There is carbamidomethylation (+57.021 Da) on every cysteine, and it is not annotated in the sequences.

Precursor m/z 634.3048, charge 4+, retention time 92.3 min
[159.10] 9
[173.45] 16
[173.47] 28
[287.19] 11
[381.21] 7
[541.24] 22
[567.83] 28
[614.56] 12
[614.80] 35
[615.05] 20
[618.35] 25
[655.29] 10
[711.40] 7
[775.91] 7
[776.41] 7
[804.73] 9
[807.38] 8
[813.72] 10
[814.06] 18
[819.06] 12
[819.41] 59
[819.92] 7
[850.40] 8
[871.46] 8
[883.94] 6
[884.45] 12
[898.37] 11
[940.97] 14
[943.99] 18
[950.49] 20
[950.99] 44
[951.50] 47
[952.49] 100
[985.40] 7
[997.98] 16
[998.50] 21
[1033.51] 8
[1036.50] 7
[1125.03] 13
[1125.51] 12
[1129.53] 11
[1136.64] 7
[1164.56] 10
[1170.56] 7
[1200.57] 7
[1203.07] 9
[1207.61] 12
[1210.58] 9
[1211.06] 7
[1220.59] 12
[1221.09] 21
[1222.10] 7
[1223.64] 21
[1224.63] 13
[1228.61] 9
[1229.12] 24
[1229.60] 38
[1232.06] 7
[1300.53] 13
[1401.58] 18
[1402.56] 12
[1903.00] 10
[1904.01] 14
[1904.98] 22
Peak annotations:
287.19	z2
567.83	z9^2
618.35	z10^2
711.40	z11^2
775.91	z12^2
883.94	z14^2
940.97	z15^2
997.98	z16^2
381.21	c3
541.24	c4
655.29	c5
898.37	c7
985.40	c8
1300.53	c10
1401.58	c11
1125.03	c18^2
1203.07	c19^2
776.41	z12^2 isotope
884.45	z14^2 isotope
Candidate sequences:
  VYTCNNESEWTQIHENIIRK, 99%
PTMs: only the fixed ones; Elemental formula: C109H168N32O36S; Intensity explained: 23%; Bonds covered: 11 of 19; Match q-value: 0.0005; Protein's organism: Mus musculus; Observed mass: 2533.190 Da

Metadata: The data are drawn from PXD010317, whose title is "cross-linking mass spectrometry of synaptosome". The biological source of the sample is Mus musculus. The sample: run type: fraction series; strain: C57BL/6; material: hippocampus; extract: synaptosome fraction; treatment: DSSO cross-linking; fraction: SCX fraction 18. Protease for the digest: trypsin. Mass spectrometer LTQ Orbitrap Elite, fragmentation ETD.